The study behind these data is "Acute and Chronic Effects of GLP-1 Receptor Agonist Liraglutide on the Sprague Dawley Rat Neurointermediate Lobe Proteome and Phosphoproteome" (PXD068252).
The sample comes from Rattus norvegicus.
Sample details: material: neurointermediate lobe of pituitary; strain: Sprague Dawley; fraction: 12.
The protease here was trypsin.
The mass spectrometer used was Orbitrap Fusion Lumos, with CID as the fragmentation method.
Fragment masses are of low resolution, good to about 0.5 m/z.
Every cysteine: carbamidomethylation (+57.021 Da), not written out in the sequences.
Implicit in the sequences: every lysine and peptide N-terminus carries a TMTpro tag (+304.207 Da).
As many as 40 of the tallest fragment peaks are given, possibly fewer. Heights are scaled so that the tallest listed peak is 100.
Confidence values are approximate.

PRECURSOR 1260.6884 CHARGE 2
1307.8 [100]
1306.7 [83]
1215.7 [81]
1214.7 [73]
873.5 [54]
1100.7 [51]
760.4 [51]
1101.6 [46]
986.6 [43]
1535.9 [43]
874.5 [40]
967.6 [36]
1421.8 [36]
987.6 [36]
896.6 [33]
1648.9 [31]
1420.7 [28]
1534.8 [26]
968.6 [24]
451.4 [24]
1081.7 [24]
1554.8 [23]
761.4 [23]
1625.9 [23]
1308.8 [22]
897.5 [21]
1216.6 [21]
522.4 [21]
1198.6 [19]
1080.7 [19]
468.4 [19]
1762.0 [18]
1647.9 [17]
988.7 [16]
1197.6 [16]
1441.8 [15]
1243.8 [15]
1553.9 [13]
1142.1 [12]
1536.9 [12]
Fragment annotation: y_1+ 451.4, y_2+ 522.4, y_5+ 896.6, y_6+ 967.6, y_7+ 1080.7, y_9+ 1306.7, y_10+ 1420.7, y_11+ 1534.8, y_12+ 1647.9, b_1+ 468.4, b_3+ 760.4, b_4+ 873.5, b_5+ 986.6, b_6+ 1100.7, b_7+ 1214.7, b_10+ 1553.9, b_7-NH3+ 1197.6, b_10-H2O+ 1535.9, b_3+ M+1 761.4, y_5+ M+1 897.5
Peptide call: YYEILNNPELACTLAK - 99%
Modified residues: only the fixed ones; Calculated monoisotopic mass: 2519.3591 Da; Precursor mass error: +1.3 ppm; Intensity explained: 53%; Backbone bonds with an ion: 11 of 15; Protein: 14-3-3 protein theta (Ywhaq, P68255); Neutral mass: 2519.362 Da; Peptide ends: one end was not made by the enzyme